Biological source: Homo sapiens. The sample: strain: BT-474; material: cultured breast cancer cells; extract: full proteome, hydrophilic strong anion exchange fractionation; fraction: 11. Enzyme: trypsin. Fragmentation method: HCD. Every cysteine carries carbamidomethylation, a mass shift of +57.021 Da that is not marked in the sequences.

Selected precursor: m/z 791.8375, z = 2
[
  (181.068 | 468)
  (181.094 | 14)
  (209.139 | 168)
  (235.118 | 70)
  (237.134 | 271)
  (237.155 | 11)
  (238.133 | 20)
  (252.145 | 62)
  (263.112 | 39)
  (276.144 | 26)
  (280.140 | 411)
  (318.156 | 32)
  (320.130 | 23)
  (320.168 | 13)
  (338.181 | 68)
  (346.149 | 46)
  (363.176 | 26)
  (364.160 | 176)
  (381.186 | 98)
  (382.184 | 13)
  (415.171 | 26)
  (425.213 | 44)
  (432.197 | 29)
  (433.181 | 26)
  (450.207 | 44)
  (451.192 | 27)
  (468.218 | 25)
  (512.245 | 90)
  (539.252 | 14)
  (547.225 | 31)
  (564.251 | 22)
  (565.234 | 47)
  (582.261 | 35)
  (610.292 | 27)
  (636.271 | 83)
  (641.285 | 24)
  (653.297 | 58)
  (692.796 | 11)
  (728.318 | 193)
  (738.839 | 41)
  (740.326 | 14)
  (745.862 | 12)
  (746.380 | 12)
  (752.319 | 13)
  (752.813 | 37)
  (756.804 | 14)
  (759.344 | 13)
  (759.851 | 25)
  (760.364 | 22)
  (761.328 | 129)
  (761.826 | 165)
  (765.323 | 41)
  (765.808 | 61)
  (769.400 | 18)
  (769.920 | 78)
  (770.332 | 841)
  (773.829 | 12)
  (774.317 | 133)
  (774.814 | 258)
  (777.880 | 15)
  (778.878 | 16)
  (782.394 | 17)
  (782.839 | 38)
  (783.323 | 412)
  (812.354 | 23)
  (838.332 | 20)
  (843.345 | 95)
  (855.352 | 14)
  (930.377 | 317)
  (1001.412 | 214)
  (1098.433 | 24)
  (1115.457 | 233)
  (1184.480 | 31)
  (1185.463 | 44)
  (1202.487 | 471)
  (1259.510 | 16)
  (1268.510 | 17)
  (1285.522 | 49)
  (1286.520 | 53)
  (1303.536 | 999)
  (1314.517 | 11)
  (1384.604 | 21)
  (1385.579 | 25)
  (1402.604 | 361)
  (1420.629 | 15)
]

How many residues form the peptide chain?
14 residues in total.

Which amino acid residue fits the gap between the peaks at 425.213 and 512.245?
Delta = 87.032; match: serine (S) (residue mass 87.032).

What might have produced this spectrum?
(carb)-HVTSNASDSESSYR
Reliability: 99%

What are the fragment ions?
m/z 338.181: y2
m/z 425.213: y3
m/z 512.245: y4
m/z 641.285: y5
m/z 728.318: y6
m/z 843.345: y7
m/z 930.377: y8
m/z 1001.412: y9
m/z 1115.457: y10
m/z 1202.487: y11
m/z 1303.536: y12
m/z 1402.604: y13
m/z 280.140: b2
m/z 381.186: b3
m/z 468.218: b4
m/z 582.261: b5
m/z 653.297: b6
m/z 740.326: b7
m/z 855.352: b8
m/z 320.168: y2-18
m/z 1098.433: y10-17
m/z 1184.480: y11-18
m/z 1185.463: y11-17
m/z 1285.522: y12-18
m/z 1384.604: y13-18
m/z 1385.579: y13-17
m/z 692.796: y13-18^2+
m/z 363.176: b3-18
m/z 450.207: b4-18
m/z 564.251: b5-18
m/z 565.234: b5-17
m/z 636.271: b6-17
m/z 838.332: b8-17
m/z 252.145: a2
m/z 782.839: p-18^2+
m/z 783.323: p-17^2+
m/z 1286.520: y12-18 M+1

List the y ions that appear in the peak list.
y2, y3, y4, y5, y6, y7, y8, y9, y10, y11, y12 and y13.

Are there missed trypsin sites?
Zero missed sites.

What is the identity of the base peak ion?
At m/z 1303.536: y12, corresponding to the last 12 residues (TSNASDSESSYR), charge 1+.